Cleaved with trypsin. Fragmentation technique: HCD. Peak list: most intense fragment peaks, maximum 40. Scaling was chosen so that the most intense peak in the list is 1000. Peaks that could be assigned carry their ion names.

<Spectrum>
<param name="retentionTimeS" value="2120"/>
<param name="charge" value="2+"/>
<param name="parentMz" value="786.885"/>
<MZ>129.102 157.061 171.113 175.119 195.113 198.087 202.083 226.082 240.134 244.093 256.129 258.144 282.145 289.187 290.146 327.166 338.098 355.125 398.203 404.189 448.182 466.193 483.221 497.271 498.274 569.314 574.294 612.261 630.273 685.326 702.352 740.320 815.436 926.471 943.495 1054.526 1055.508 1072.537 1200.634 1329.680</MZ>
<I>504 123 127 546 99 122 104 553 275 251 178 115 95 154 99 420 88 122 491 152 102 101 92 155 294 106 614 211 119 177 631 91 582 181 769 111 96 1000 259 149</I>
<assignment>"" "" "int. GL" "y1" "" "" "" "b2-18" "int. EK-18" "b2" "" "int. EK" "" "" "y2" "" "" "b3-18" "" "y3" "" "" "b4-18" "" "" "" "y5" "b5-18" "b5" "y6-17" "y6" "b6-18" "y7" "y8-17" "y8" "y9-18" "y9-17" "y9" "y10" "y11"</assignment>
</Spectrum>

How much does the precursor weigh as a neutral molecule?
1571.755 Da = 2 × (m/z − 1.00728).

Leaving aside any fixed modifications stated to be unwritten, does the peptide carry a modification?
Yes, list acetylation on the N-terminus.

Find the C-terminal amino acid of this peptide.
Residue: arginine (R).

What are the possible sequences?
- [Acetyl]-SNEKEQLQGLNDR, very strong

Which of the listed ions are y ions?
y1, y2, y3, y5, y6, y7, y8, y9, y10 and y11.